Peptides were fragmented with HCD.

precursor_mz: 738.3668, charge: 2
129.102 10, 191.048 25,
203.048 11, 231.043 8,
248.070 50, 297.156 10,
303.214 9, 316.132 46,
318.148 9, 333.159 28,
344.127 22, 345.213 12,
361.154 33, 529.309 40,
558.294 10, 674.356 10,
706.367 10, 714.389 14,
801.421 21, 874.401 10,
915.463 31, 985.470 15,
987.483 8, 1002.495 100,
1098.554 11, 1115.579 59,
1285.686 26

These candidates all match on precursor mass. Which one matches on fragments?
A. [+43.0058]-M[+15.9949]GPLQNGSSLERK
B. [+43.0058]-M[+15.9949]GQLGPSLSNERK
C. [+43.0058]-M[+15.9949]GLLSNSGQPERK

C: [+43.0058]-M[+15.9949]GLLSNSGQPERK.

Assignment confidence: 99%
Ion assignments: 303.214 = y2, 529.309 = y4, 714.389 = y6, 801.421 = y7, 915.463 = y8, 1002.495 = y9, 1115.579 = y10, 558.294 = y10²⁺, 1285.686 = y12, 191.048 = b1, 248.070 = b2, 361.154 = b3, 129.102 = y1-H2O, 985.470 = y9-NH3, 1098.554 = y10-NH3, 297.156 = b3-CH4SO, 333.159 = a3, 706.367 = parent-CH4SO²⁺